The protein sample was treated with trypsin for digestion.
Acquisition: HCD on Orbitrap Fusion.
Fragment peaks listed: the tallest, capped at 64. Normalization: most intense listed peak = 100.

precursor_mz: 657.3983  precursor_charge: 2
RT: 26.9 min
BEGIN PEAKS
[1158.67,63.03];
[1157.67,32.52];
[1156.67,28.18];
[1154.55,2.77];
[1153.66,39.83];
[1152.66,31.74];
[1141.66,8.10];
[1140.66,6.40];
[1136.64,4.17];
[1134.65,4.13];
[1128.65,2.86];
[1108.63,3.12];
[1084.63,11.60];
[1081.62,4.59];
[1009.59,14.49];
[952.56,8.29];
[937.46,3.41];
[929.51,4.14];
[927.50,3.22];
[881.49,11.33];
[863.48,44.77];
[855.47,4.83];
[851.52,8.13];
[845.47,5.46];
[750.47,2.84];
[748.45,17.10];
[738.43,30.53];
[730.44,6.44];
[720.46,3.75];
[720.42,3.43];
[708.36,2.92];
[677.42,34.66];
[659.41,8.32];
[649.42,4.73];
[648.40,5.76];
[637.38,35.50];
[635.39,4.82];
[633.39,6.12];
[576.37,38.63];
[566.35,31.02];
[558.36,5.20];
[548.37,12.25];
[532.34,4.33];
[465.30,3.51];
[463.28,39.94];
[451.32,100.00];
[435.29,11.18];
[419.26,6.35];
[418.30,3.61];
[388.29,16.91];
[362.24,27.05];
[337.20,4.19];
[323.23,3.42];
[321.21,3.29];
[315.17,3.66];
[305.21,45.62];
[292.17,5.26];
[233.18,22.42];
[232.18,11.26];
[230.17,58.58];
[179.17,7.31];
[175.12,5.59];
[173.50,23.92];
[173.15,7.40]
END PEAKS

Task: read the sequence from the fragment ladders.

A neutral mass of 1312.782 Da follows from the precursor at m/z 657.3983 with charge 2+.

y-ion series, C-terminus onward, starting at 19.018 (water plus a proton):
y1 451.32: +432.30 = K(+304.21)
y2 566.35: +115.03 = D
y3 637.38: +71.03 = A
y4 738.43: +101.05 = T
y5 851.52: +113.09 = L/I
y6 952.56: +101.04 = T
Delta mass, final y ion to intact peptide (MH+): 361.23 = G with the terminal +304.21

Beginning at a proton (1.007), read the b ions from the N-terminus:
b1 362.24: +361.23 = G with the terminal +304.21
b2 463.28: +101.04 = T
b3 576.37: +113.09 = L/I
b4 677.42: +101.05 = T
b5 748.45: +71.03 = A
b6 863.48: +115.03 = D
What remains between the final b ion and the whole peptide (MH+, less water)? 432.30 = K(+304.21)

It matches (tmtpro)-GTLTADK(tmtpro), which is 1312.785 Da by calculation. Caveat: nothing in these steps tells L from I.

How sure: 0.99
Ion assignments: 451.32: y1, 305.21: tag ion, 863.48: b6, 463.28: b2, 576.37: b3, 637.38: y3, 677.42: b4, 566.35: y2, 738.43: y4, 362.24: b1, 748.45: b5, 548.37: a3, 435.29: a2, 659.41: b4-H2O, 952.56: y6, 851.52: y5, 730.44: b5-H2O, 648.40: p-H2O 2+, 845.47: b6-H2O, 558.36: b3-H2O, 649.42: a4, 720.46: a5, 720.42: y4-H2O